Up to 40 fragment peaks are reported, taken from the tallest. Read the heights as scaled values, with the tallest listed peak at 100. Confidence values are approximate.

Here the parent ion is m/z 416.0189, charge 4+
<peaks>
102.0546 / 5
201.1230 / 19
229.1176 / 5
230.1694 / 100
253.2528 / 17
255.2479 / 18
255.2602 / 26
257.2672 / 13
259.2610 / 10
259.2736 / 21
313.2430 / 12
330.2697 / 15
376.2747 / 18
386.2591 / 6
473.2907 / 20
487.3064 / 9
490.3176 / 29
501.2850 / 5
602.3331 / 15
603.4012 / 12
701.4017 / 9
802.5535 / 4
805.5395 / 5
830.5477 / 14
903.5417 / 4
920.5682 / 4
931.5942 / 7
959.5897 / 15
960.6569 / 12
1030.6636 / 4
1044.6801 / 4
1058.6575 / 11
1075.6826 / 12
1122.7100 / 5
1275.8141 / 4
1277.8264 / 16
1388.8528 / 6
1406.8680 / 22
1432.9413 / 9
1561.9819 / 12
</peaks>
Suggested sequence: VEK[+229.1629]DK[+229.1629]LNK[+229.1629] [99%]
PTMs: a TMT 6/10/11-plex tag on K3, a TMT 6/10/11-plex tag on K5 and a TMT 6/10/11-plex tag on K8
Matched intensity: 58%
Taxon: Mytilus galloprovincialis
Measured neutral mass: 1660.046 Da
Stretches of unproven order: none
Ion assignments: 230.1694: cleaved tag; 490.3176: y(2); 473.2907: y(2)-NH3; 201.1230: a(2); 376.2747: y(1); 602.3331: EK[+229.1629]D internal; 959.5897: EK[+229.1629]DK[+229.1629] internal; 830.5477: K[+229.1629]DK[+229.1629] internal; 603.4012: y(3); 1561.9819: y(7); 960.6569: y(4); 1075.6826: y(5); 1058.6575: b(5); 1432.9413: y(6); 701.4017: b(4); 229.1176: b(2); 102.0546: imm E; 1030.6636: a(5)

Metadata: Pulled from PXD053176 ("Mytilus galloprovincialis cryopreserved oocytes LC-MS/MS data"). Source organism: Mytilus galloprovincialis. Conditions of this sample: material: oocytes; multiplexed conditions: seawater control, DMSO 1.5 M, ethylene glycol 1.5 M, each cryoprotectant with flash freezing or monitored slow freezing; fraction: 5. The digestion used trypsin. What were the spectra measured on? LTQ Orbitrap Elite.